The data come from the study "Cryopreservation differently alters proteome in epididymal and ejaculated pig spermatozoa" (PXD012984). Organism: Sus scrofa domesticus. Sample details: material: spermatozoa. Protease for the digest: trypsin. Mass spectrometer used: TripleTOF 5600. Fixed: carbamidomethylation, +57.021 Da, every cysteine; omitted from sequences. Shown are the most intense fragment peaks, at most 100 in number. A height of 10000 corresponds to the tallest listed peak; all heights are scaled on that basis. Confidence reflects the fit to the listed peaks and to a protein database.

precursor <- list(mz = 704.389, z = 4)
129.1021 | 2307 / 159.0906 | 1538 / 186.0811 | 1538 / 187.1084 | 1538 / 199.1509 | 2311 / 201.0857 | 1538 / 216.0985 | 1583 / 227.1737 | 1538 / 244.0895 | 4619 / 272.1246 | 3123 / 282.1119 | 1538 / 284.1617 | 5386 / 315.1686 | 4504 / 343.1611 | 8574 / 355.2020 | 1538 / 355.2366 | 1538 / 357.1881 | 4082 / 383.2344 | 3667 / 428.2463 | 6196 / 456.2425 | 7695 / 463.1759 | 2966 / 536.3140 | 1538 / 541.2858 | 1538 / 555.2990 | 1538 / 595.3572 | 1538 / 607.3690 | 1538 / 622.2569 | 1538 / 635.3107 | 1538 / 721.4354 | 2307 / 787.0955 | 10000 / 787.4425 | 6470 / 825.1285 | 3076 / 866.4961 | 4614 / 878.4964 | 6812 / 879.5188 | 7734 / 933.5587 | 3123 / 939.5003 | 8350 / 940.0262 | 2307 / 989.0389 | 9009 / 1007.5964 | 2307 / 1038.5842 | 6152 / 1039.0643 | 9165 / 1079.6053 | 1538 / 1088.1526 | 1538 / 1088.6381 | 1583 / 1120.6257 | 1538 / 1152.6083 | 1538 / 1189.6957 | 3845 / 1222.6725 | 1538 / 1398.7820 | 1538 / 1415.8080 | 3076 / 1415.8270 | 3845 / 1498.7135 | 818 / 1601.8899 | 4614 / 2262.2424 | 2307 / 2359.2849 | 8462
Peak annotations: 536.31 y4; 933.56 y8; 595.36 y10 2+; 1415.83 y12; 1601.89 y14; 939.50 y16 2+; 989.04 y17 2+; 1038.58 y18 2+; 2262.24 y20; 2359.28 y21; 787.10 y21 3+; 272.12 b3; 343.16 b4; 456.24 b5; 1398.78 y12-NH3; 1079.61 y19-NH3 2+; 1039.06 b20-H2O 2+; 129.10 a2; 315.17 a4; 187.11 int(SV); 201.09 int(AE); 284.16 int(PSV)
Proposed sequence: VGDAIPSVVVFEGEPEKKVNLAELFK 90%
PTMs: none
Molecular formula: C130H208N30O39
Monoisotopic mass: 2813.5215 Da
Explained intensity: 53%
Bonds covered: 12 of 25
Measured neutral mass: 2813.527 Da